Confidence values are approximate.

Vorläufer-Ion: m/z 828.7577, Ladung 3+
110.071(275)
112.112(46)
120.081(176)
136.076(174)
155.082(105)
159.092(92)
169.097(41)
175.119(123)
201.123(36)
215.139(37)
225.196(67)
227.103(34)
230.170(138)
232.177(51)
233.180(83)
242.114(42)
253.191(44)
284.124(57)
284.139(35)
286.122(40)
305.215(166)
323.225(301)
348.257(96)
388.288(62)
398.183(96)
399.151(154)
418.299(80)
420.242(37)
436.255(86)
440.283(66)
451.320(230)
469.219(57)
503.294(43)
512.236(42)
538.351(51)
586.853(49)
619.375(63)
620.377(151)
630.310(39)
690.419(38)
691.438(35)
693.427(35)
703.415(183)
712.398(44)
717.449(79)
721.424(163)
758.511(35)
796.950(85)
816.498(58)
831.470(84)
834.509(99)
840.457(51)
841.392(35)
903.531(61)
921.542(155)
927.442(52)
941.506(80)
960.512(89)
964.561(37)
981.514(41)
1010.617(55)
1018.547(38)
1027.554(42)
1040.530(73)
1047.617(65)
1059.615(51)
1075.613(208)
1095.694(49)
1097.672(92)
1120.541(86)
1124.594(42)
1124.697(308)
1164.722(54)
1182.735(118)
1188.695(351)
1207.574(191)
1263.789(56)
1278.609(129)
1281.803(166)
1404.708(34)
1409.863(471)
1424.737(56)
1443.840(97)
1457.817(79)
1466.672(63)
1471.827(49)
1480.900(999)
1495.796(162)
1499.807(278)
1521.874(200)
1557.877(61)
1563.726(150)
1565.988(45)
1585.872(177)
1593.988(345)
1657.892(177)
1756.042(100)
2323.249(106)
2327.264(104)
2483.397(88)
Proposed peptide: [+304.2071]-MIATISPGMASC[+57.0215]ENTLNTLR
Confidence: 99%
Calculated mass: 2483.2507 Da
Intensity explained: 21%
Cleavages seen: 14 of 19
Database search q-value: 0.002
Peptide ends: one end was not made by the enzyme
Residues the ladder does not order: I2-A3, N14-L16, N17-L19
Peak identities:
| m/z | ion |
|---|---|
| 175.119 | y1 |
| 503.294 | y4 |
| 831.470 | y7 |
| 960.512 | y8 |
| 1120.541 | y9 |
| 1207.574 | y10 |
| 1278.609 | y11 |
| 1466.672 | y13 |
| 1563.726 | y14 |
| 436.255 | b1 |
| 620.377 | b3 |
| 721.424 | b4 |
| 834.509 | b5 |
| 921.542 | b6 |
| 1075.613 | b8 |
| 703.415 | b4-H2O |
| 816.498 | b5-H2O |
| 903.531 | b6-H2O |
| 693.427 | a4 |
| 1047.617 | a8 |
| 305.215 | whole tag |

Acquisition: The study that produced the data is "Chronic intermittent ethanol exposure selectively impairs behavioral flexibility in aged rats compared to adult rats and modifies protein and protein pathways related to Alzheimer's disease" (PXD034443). Sample species: Rattus norvegicus. Experimental condition: material: hippocampus; time: aged (70 weeks old at start); tmt mix: ethanol gavage and water gavage rats; fraction: 11. Proteins were digested with trypsin. Run on Q Exactive HF.